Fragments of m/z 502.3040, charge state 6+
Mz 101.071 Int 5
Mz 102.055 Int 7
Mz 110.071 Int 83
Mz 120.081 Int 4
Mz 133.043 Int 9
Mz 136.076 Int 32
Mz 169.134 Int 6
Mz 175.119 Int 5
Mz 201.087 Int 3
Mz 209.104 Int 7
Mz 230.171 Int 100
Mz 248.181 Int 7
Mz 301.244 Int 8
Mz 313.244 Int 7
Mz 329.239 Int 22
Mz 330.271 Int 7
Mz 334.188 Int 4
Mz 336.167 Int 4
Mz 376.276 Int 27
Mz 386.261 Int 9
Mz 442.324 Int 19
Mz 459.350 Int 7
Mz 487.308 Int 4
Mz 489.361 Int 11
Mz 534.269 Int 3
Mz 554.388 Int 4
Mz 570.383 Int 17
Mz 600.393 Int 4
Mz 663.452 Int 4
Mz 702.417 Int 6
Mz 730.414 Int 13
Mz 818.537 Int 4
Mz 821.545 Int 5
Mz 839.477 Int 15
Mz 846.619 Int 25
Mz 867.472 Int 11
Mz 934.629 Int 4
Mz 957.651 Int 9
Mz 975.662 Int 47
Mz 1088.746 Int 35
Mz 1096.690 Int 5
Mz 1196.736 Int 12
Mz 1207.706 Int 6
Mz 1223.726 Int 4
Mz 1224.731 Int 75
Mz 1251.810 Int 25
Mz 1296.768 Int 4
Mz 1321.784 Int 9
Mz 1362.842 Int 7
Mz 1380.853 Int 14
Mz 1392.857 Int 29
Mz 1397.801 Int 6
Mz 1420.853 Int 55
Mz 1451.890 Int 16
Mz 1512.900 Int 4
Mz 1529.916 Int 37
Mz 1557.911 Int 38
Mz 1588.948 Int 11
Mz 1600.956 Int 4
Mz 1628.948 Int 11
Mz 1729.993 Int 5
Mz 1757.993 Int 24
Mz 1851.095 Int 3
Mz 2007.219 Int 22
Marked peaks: [(376.28, "y1+ +K[TMT6plex]"), (489.36, "y2+ +L"), (846.62, "y3+ +K[TMT6plex]"), (975.66, "y4+ +E"), (1088.75, "y5+ +L"), (1251.81, "y6+ +Y"), (1380.85, "y7+ +E"), (1451.89, "y8+ +A"), (1588.95, "y9+ +H"), (329.24, "b1+ +[TMT6plex]-V"), (442.32, "b2+ +L"), (570.38, "b3+ +Q"), (730.41, "b4+ +C[Carbamidomethyl]"), (867.47, "b5+ +H"), (1224.73, "b6+ +K[TMT6plex]"), (1321.78, "b7+ +P"), (1420.85, "b8+ +V"), (1557.91, "b9+ +H"), (1628.95, "b10+ +A"), (1757.99, "b11+ +E"), (957.65, "y4-H2O+"), (1362.84, "y7-H2O+"), (1207.71, "b6-NH3+"), (702.42, "b8-NH3++"), (301.24, "a1+"), (839.48, "a5+"), (1196.74, "a6+"), (1392.86, "a8+"), (1529.92, "a9+"), (1600.96, "a10+"), (1729.99, "a11+"), (201.09, "int(AE)"), (209.10, "int(HA)"), (334.19, "int(PVH)"), (487.31, "int(EK[TMT6plex])"), (534.27, "int(PVHAE)"), (554.39, "int(K[TMT6plex]PV)"), (600.39, "int(LEK[TMT6plex])"), (101.07, "immonium Q"), (102.06, "immonium E"), (110.07, "immonium H"), (133.04, "immonium C(cam)"), (136.08, "immonium Y"), (230.17, "tag ion")]
Top hit: [TMT6plex]-VLQC[Carbamidomethyl]HK[TMT6plex]PVHAEYLEK[TMT6plex]LK[TMT6plex], 0.99
Modifications: a TMT 6/10/11-plex tag on the N-terminus, carbamidomethylation on C4, a TMT 6/10/11-plex tag on K6, a TMT 6/10/11-plex tag on K15 and a TMT 6/10/11-plex tag on K17
Calculated mass: 3007.7816 Da
Explained intensity: 88%
Measured neutral mass: 3007.780 Da
Residues whose order the peaks leave open: none

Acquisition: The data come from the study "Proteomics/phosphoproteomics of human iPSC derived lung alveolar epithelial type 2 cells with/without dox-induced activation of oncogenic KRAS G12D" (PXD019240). The material is from Homo sapiens. The digest was prepared with trypsin. Measured on Q Exactive HF-X. Where isotope peaks gave a fragment's charge, it was converted to its singly charged m/z.